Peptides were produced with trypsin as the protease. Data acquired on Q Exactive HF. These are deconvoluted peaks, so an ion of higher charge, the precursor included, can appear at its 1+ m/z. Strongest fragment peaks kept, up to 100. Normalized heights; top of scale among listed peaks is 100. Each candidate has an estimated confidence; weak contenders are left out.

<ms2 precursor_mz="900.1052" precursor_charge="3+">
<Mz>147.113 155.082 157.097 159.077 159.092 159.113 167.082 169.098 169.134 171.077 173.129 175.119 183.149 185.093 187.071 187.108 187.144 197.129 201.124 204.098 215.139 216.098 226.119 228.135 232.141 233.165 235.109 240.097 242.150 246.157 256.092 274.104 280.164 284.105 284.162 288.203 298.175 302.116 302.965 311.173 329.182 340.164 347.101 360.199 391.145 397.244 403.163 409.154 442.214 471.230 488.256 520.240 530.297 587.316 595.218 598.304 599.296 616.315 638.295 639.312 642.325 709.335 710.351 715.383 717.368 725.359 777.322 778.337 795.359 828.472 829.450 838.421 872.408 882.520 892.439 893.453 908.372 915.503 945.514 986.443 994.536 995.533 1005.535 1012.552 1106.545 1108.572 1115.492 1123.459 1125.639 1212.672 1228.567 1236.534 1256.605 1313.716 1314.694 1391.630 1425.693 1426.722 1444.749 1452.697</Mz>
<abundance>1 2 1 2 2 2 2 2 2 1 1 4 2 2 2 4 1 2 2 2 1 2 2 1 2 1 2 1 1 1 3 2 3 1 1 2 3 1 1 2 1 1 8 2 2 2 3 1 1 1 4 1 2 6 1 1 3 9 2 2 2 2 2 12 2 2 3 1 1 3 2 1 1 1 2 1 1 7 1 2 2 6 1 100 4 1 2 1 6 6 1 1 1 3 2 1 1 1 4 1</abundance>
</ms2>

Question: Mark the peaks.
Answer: [(1012.552, "y9"), (715.383, "y6"), (616.315, "y5"), (347.101, "b3"), (915.503, "y8"), (995.533, "y9-NH3"), (1212.672, "y11"), (1125.639, "y10"), (175.119, "y1"), (488.256, "y4"), (1444.749, "y13"), (828.472, "y7"), (1313.716, "y12"), (298.175, "int(SLP)"), (280.164, "int(SLP-H2O)"), (777.322, "b7-H2O"), (599.296, "y5-NH3"), (167.082, "int(PS-H2O)"), (201.124, "int(SL)"), (187.071, "b2"), (159.077, "a2"), (197.129, "int(TL-H2O)"), (185.093, "int(PS)"), (994.536, "y9-H2O"), (232.141, "y2"), (360.199, "y3"), (397.244, "int(PSLV)"), (391.145, "int(C[+57.0215]FT-H2O)"), (311.173, "int(NTL-H2O)"), (216.098, "int(NT)"), (173.129, "int(SL-CO)"), (1123.459, "b10-H2O"), (1236.534, "b11-H2O"), (471.230, "y4-NH3"), (215.139, "int(TL)"), (228.135, "int(VQ)"), (187.144, "int(TL-CO)"), (595.218, "b5"), (409.154, "int(C[+57.0215]FT)"), (1256.605, "y22++"), (157.097, "int(PS-CO)"), (908.372, "b8-H2O"), (329.182, "int(NTL)")]

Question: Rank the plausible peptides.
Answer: DAC[+57.0215]FTSLMNTLMTSLPSLVQQQGR
Estimated confidence: 99%